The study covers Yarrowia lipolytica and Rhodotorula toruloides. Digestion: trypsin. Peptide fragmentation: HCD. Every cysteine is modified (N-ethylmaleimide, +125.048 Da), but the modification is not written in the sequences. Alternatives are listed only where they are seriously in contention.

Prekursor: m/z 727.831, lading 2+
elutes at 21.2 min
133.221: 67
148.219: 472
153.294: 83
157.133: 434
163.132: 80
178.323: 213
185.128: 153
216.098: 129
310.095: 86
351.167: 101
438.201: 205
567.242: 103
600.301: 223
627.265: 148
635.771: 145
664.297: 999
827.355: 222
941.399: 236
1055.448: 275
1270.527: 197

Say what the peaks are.
| m/z | ion |
|---|---|
| 351.167 | y3 |
| 438.201 | y4 |
| 567.242 | y5 |
| 664.297 | y6 |
| 827.355 | y7 |
| 941.399 | y8 |
| 1055.448 | y9 |
| 1270.527 | y11 |
| 635.771 | y11(2+) |
| 185.128 | b2 |
| 600.301 | y6-CH4SO |
| 627.265 | y11-NH3(2+) |
| 157.133 | a2 |
| 216.098 | internal-SQ |

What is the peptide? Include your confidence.
AISQNNYPESM[+15.9949]GK - 99%

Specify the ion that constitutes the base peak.
The signal at m/z 664.297 is annotated y6: the last 6 residues (PESMGK), charge 1+.

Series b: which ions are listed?
b2.

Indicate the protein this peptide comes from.
Sec14-like protein (Rt10032_c07g3282, A0A511KH67, Rhodotorula toruloides), residues 187 to 199; the same sequence is also encoded elsewhere (other genes: 2).